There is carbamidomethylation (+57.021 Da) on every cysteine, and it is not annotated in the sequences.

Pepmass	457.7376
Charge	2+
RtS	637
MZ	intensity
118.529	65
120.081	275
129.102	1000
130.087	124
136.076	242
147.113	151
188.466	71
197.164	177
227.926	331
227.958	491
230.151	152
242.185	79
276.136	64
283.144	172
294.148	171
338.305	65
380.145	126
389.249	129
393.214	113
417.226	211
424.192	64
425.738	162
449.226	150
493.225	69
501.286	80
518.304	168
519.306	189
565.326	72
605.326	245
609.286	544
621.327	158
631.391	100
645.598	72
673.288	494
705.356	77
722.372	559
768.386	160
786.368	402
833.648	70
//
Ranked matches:
- KLSEYM(+15.99)K: 98%
Modified residues: oxidation on M6
Elemental formula: C40H67N9O13S
Calculated mass: 913.4579 Da
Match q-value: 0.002
Peak labels: y1-H2O at 129.102; y1-NH3 at 130.087; immonium Y at 136.076; y1 at 147.113; y2-CH4SO at 230.151; b2 at 242.185; y2-H2O at 276.136; y2 at 294.148; SEY internal at 380.145; y3-CH4SO at 393.214; parent-CH4SO 2+ at 425.738; parent-NH3 2+ at 449.226; y5-CH4SO at 609.286; b5 at 621.327; y5 at 673.288; y6-CH4SO at 722.372; y6 at 786.368

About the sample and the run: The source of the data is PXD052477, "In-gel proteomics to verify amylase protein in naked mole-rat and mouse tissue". Organisms in this study: Mus musculus and Heterocephalus glaber. Sample conditions: extract: in-gel tryptic digest. enzyme=trypsin. Precursors were fragmented using HCD; instrument: Orbitrap Exploris 480.